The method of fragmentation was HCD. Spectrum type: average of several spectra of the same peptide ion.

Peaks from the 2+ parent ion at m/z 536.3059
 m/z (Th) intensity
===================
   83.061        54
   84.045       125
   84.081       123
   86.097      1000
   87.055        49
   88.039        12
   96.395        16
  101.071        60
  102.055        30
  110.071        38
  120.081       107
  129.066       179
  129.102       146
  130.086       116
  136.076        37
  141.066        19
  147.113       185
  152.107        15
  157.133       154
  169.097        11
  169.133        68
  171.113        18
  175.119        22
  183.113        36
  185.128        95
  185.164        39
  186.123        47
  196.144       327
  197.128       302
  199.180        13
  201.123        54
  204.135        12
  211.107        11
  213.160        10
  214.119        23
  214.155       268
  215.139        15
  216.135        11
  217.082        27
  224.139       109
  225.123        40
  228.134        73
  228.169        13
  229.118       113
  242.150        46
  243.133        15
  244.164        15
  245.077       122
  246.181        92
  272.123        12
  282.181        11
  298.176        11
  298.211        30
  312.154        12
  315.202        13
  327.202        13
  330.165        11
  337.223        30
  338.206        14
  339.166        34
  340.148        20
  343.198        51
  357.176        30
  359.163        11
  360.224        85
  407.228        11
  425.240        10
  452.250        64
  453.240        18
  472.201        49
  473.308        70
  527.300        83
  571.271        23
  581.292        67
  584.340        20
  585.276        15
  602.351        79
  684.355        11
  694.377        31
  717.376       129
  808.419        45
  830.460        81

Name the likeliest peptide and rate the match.
QILDELNVK
ID confidence: secure, 99%
Alternative assignments: none

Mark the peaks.
86.10 immonium L/I, 214.16 a2, 147.11 y1, 129.10 y1-H2O, 717.38 y6, 84.05 immonium E-H2O, 84.08 immonium K-NH3, 245.08 int DE, 130.09 y1-NH3, 229.12 int LD, 224.14 b2-H2O, 246.18 y2, 360.22 y3, 527.30 prec-H2O^2+, 830.46 y7, 602.35 y5, 228.13 int LN, 473.31 y4, 581.29 b5-H2O, 452.25 b4-H2O, 101.07 a1, 201.12 int LD-CO, 343.20 y3-NH3, 472.20 int DELN, 87.06 immonium N, 186.12 int NV-CO, 242.15 b2, 808.42 b7-H2O, 225.12 b2-NH3, 339.17 int ELN-H2O, 694.38 b6-H2O, 337.22 b3-H2O, 357.18 int ELN, 102.06 immonium E, 217.08 int DE-CO, 214.12 int NV, 584.34 y5-H2O, 243.13 int EL, 215.14 int EL-CO, 338.21 b3-NH3, 327.20 int LNV, 228.17 y2-H2O, 88.04 immonium D

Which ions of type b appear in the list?
b2.

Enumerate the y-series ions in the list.
y1, y2, y3, y4, y5, y6 and y7.

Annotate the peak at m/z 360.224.
m/z 360.224 is identified as y3, representing the last 3 residues (NVK), charge 1+.